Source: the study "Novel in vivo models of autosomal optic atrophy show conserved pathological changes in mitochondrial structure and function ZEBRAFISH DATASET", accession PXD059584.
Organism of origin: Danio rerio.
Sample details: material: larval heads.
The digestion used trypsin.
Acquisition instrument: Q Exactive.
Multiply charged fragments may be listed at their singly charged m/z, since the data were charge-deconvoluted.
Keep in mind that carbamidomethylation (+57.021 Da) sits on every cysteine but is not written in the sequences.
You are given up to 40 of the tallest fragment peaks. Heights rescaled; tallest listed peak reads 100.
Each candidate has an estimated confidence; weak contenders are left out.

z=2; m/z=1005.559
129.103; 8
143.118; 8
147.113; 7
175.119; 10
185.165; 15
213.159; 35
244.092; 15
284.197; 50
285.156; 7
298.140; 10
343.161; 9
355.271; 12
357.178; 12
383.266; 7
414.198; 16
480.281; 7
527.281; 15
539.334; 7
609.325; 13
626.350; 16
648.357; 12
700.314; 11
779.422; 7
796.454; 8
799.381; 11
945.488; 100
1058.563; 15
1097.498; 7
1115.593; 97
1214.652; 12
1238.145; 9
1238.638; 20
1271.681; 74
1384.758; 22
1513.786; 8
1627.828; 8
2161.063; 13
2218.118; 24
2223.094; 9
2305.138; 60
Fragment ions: y1 +K at 147.113, y6 at 648.357, y9 +PAE at 945.488, y10 +L at 1058.563, y11 +G at 1115.593, y12 +V at 1214.652, y13 +G at 1271.681, y14 +L at 1384.758, y15 +E at 1513.786, y16 +N at 1627.828, b2 +VL at 213.159, b3 +A at 284.197, b4 +V at 383.266, b6 +NE at 626.350, b8 +LG at 796.454, y1-H2O at 129.103, b5-NH3 at 480.281, b6-NH3 at 609.325, b8-NH3 at 779.422, a2 at 185.165, a4 at 355.271, int. NE at 244.092, int. AVN at 285.156, int. PAE at 298.140, int. VNE at 343.161, int. NEL at 357.178, int. AVNE at 414.198
ID: VLAVNELGVGLPAETTEAVK [99%]
Modified residues: none
Elemental formula: C89H152N22O30
Calculated monoisotopic mass: 2009.1045 Da
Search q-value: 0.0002
Precursor neutral mass: 2009.103 Da
Order not shown by the fragments: V1-L2, P12-E14, T15-V19